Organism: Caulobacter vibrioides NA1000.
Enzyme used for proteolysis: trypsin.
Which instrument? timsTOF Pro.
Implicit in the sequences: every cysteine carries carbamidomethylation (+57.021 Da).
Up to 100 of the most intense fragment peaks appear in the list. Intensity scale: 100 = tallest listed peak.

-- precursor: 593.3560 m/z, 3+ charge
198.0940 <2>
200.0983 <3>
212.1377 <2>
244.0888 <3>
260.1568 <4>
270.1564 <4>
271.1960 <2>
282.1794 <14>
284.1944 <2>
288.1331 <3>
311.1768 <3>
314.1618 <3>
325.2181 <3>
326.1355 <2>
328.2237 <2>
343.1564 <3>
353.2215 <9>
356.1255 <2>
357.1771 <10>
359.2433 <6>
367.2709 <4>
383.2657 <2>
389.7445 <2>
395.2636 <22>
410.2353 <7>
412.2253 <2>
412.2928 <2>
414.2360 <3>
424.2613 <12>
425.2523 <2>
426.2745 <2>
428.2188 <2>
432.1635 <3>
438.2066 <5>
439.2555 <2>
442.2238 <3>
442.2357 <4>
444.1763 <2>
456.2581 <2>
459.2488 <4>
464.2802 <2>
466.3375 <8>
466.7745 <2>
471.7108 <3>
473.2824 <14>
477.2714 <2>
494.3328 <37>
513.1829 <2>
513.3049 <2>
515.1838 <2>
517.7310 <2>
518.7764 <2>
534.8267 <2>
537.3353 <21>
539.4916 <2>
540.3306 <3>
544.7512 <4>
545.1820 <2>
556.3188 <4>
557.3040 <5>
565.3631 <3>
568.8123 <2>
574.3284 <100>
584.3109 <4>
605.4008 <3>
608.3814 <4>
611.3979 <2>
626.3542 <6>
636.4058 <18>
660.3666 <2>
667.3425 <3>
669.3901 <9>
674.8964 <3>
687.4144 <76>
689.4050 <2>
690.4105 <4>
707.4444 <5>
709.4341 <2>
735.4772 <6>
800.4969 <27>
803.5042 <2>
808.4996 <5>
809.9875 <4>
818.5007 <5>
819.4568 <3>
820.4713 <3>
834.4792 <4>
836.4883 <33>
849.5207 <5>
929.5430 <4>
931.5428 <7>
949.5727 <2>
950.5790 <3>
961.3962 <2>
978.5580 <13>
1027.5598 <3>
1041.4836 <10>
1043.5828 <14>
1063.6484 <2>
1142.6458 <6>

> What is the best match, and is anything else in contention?
AAPLALVVNELLTNALR
Est. probability: 99%
Also possible: none close

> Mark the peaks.
574.3284 = y5; 687.4144 = y6; 494.3328 = int(PLALV); 800.4969 = y7; 395.2636 = int(PLAL); 537.3353 = b6; 636.4058 = b7; 282.1794 = int(APL); 473.2824 = y4; 1043.5828 = y9; 978.5580 = b10; 424.2613 = b5; 357.1771 = int(NEL); 353.2215 = b4; 669.3901 = y12-17^2; 1142.6458 = y10; 735.4772 = b8; 359.2433 = y3; 557.3040 = y5-17; 818.5007 = y15^2; 849.5207 = b9; 929.5430 = y8; 556.3188 = y5-18; 809.9875 = y15-17^2; 212.1377 = a3; 284.1944 = int(ALV); 383.2657 = int(ALVV); 456.2581 = y4-17; 328.2237 = int(LLT)

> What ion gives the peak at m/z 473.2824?
That peak, m/z 473.2824, is y4: the last 4 residues (NALR), charge 1+.

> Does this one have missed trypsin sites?
It has none.

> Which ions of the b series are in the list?
b4, b5, b6, b7, b8, b9 and b10.

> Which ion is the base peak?
m/z 574.3284 is assigned as y5, that is, the last 5 residues (TNALR), charge 1+.